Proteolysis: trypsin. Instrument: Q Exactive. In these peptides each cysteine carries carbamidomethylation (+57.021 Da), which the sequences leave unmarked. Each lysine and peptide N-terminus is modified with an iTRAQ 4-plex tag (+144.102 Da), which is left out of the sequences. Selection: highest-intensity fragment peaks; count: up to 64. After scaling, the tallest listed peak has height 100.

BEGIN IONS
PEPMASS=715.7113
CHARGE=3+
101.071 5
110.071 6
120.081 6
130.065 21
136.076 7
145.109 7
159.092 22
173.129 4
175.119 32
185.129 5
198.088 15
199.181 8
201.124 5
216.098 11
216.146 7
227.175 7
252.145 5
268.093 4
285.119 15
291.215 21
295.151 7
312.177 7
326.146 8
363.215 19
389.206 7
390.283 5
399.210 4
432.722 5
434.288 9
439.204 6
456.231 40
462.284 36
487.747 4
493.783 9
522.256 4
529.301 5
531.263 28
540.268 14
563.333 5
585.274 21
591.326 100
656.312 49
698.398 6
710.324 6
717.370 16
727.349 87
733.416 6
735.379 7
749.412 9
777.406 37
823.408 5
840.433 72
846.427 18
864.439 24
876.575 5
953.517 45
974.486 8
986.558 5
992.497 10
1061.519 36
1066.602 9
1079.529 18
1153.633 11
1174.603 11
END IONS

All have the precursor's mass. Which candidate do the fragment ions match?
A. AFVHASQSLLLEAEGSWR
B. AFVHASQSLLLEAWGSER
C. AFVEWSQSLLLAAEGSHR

Candidate C: AFVEWSQSLLLAAEGSHR.

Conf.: 99%
Assignments: 101.071 Q immonium, 110.071 H immonium, 120.081 F immonium, 145.109 whole tag, 159.092 W immonium, 173.129 SL-CO internal, 175.119 y1, 185.129 LA internal, 198.088 SQ-H2O internal, 199.181 LL-CO internal, 201.124 SL internal, 216.098 SQ internal, 216.146 b1, 227.175 LL internal, 295.151 y2-NH3, 312.177 y2, 363.215 b2, 399.210 y3, 434.288 a3, 439.204 y4-NH3, 456.231 y4, 462.284 b3, 563.333 a4, 585.274 y5, 591.326 b4, 656.312 y6, 710.324 y7-NH3, 727.349 y7, 749.412 a5, 777.406 b5, 823.408 y8-NH3, 840.433 y8, 846.427 b6-H2O, 864.439 b6, 953.517 y9, 974.486 b7-H2O, 992.497 b7, 1061.519 b8-H2O, 1066.602 y10, 1079.529 b8, 1153.633 y11, 1174.603 b9-H2O